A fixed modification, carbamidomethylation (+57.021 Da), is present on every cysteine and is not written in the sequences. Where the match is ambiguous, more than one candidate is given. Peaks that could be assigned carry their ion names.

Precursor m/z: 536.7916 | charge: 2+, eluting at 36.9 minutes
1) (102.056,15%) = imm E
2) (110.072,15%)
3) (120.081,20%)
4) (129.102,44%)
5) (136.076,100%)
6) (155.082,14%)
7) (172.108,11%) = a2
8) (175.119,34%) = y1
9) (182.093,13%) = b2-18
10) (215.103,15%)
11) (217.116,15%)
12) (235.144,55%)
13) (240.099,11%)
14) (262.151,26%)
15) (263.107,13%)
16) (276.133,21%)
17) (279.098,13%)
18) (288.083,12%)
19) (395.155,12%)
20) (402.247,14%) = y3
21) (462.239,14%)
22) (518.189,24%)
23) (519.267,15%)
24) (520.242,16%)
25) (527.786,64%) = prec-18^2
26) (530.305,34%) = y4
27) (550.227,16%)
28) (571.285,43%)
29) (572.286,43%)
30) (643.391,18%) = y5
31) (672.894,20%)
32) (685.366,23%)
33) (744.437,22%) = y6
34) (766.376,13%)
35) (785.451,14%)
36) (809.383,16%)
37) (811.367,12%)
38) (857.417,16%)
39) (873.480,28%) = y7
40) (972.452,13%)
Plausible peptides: {"QAETLQQVR": "very strong"}
Precursor mass error: +1.3 ppm; Share of listed intensity explained: 27%; Backbone bonds with an ion: 6 of 8; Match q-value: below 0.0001; Protein match: Rab GTPase-binding effector protein 2 (Rabep2, Q91WG2); Position in protein: 529-537; Species: Mus musculus; Precursor neutral mass: 1071.569 Da; Order taken from the database: Q1-A2, Q7-V8

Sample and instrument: The material is from Mus musculus. Sample conditions: genotype: wild type; health: healthy. Proteolysis: trypsin. Spectra from Q Exactive HF-X, fragmentation method HCD.